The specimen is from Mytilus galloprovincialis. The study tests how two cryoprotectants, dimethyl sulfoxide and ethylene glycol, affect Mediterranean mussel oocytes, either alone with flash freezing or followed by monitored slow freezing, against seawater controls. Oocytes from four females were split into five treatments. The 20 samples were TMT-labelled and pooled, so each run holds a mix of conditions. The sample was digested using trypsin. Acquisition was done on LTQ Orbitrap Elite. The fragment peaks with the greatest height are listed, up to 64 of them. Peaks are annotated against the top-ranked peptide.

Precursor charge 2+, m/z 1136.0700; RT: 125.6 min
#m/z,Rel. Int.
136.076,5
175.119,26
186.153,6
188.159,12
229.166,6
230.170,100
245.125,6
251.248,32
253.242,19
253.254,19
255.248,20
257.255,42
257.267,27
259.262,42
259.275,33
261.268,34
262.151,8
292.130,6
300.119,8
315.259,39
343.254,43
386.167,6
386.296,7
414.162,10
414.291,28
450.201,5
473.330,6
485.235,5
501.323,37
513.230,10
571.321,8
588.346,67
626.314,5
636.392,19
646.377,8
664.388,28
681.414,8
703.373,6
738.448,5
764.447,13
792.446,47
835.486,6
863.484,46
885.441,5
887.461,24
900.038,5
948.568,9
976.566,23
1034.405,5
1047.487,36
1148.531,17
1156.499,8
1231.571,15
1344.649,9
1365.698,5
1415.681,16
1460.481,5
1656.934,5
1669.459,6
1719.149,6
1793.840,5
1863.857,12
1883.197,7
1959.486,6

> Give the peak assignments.
136.076 is Imm-Y, 175.119 is y1, 230.170 is intact tag, 245.125 is y2-17, 262.151 is y2, 292.130 is int. YQ, 300.119 is int. PSD, 315.259 is a1, 343.254 is b1, 386.296 is a2, 414.162 is int. PSDN, 414.291 is b2, 450.201 is int. ASYQ, 473.330 is a3, 501.323 is b3, 513.230 is int. PSDNV, 571.321 is y5-17, 588.346 is y5, 626.314 is int. PSDNVL, 636.392 is a4, 646.377 is b4-18, 664.388 is b4, 703.373 is y6, 764.447 is a5, 792.446 is b5, 835.486 is a6, 863.484 is b6, 887.461 is y8, 948.568 is a7, 976.566 is b7, 1047.487 is y9, 1148.531 is y10, 1231.571 is y11-64, 1793.840 is y16-64

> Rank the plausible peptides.
[TMT6plex]-IASYQALM[Oxidation]TC[Carbamidomethyl]PSDNVLSR [very strong]

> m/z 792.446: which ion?
m/z 792.446 is b5: the first 5 residues (IASYQ), charge 1+.

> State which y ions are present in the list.
y1, y2, y5, y6, y8, y9 and y10.

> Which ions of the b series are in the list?
b1, b2, b3, b4, b5, b6 and b7.